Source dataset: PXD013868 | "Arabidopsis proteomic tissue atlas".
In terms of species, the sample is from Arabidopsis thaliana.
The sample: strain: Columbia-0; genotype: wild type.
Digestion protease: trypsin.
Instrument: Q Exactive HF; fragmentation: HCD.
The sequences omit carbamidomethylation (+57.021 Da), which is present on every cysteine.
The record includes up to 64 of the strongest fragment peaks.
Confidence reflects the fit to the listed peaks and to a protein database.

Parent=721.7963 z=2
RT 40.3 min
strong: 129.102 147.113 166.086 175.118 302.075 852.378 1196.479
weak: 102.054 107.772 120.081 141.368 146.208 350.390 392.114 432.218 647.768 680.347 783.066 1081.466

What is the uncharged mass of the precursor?
Applying (m/z − 1.00728) × 2 yields 1441.578 Da.

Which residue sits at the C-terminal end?
Arginine [R].

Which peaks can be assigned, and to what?
* 175.118 = y1 +R
* 432.218 = y3 +EQ
* 680.347 = y5 +TF
* 852.378 = y7 +GD
* 1081.466 = y9 +DN
* 1196.479 = y10 +D
* 102.054 = immonium E
* 120.081 = immonium F

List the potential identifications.
VM(+15.99)DDNGDTFEQR (confidence 99%)

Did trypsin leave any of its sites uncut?
There are none.

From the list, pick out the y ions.
y1, y3, y5, y7, y9 and y10.

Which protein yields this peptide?
(thale cress) hypothetical protein (AT9943_LOCUS10479, A0A7G2EJF0), residues 363 to 374; number of other genes with the same peptide: 3.

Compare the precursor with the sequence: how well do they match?
Since the calculated m/z is 721.7963, the error works out to +0.1 ppm.